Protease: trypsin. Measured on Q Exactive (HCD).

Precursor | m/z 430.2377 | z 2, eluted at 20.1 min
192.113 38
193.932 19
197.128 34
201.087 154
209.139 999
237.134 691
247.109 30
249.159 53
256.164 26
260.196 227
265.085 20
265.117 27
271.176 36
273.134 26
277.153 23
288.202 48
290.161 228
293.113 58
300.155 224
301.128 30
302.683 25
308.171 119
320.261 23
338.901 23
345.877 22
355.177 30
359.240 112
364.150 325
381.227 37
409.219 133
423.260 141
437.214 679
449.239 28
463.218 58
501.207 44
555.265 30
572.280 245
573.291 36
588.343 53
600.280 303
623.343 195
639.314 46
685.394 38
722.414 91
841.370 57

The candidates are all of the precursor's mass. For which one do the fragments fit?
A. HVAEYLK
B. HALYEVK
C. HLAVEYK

A
Matched b and y ions by option: 8 for A, 1 for B and 1 for C.

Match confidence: almost certain
Peak annotations:
- 201.09: internal-AE
- 209.14: a2
- 237.13: b2
- 249.16: internal-YL-28
- 260.20: y2
- 265.12: internal-EY-28
- 277.15: internal-YL
- 290.16: b3-18
- 293.11: internal-EY
- 300.16: internal-VAE
- 308.17: b3
- 364.15: internal-AEY
- 409.22: a4
- 423.26: y3
- 437.21: b4
- 463.22: internal-VAEY
- 572.28: a5
- 600.28: b5
- 623.34: y5
- 722.41: y6